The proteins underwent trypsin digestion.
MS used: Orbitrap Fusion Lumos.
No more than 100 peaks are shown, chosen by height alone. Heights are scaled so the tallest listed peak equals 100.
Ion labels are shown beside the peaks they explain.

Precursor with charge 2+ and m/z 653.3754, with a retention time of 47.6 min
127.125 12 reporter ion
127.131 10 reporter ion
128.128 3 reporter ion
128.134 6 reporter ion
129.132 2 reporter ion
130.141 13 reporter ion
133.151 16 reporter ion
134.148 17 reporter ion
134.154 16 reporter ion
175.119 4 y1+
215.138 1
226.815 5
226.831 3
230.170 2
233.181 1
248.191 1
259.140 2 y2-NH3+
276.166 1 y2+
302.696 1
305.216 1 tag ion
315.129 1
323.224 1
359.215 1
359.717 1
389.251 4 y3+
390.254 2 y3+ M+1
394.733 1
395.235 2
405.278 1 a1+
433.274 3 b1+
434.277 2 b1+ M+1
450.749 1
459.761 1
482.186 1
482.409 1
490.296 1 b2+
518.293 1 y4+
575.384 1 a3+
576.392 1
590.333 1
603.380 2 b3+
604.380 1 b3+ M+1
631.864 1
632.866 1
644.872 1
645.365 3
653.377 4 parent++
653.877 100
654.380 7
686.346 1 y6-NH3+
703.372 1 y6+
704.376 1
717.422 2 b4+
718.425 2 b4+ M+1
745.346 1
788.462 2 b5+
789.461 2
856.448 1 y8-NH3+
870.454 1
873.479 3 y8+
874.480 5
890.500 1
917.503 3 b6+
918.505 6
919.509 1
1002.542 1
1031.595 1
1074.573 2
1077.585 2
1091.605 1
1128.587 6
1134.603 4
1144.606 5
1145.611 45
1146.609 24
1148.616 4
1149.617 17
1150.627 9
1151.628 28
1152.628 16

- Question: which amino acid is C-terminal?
  Arginine, symbol R.

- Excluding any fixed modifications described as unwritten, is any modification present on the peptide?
  Yes: a TMTpro tag on the N-terminus.

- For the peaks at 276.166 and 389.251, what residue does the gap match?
  Taking the difference yields 113.085, in agreement with leucine or isoleucine (L/I), residue mass 113.084.

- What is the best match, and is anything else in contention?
  * (tmtpro)-QGLNAELTR (0.99)

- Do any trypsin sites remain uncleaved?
  None present.

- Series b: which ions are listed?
  b1, b2, b3, b4, b5 and b6.

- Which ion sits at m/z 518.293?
  m/z 518.293 is labelled y4+, which refers to the last 4 residues (ELTR), charge 1+.

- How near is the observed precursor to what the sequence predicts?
  The calculated m/z equals 653.3759; accordingly, the error equals -0.8 ppm.